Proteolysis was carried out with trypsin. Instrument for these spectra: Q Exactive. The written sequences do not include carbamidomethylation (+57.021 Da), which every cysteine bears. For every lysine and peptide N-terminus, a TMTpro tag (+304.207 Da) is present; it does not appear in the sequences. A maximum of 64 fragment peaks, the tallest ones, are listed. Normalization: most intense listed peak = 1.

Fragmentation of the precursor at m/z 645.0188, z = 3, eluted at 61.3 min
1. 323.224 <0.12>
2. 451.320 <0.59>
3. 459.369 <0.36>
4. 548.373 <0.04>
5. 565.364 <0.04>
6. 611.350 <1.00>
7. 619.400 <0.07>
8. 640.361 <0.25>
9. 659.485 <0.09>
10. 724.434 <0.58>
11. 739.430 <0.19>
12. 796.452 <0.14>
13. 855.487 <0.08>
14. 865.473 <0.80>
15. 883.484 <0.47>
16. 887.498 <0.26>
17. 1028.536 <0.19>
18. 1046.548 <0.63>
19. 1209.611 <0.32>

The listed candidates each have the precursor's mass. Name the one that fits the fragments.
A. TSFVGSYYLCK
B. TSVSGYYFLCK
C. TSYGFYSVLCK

Choose A, TSFVGSYYLCK.

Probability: 99%
Labelled peaks: y1 +K = 451.320; y2 +C = 611.350; y3 +L = 724.434; y4 +Y = 887.498; b3 +TSF = 640.361; b4 +V = 739.430; b5 +G = 796.452; b6 +S = 883.484; b7 +Y = 1046.548; b8 +Y = 1209.611; b6-H2O = 865.473; b7-H2O = 1028.536; a6 = 855.487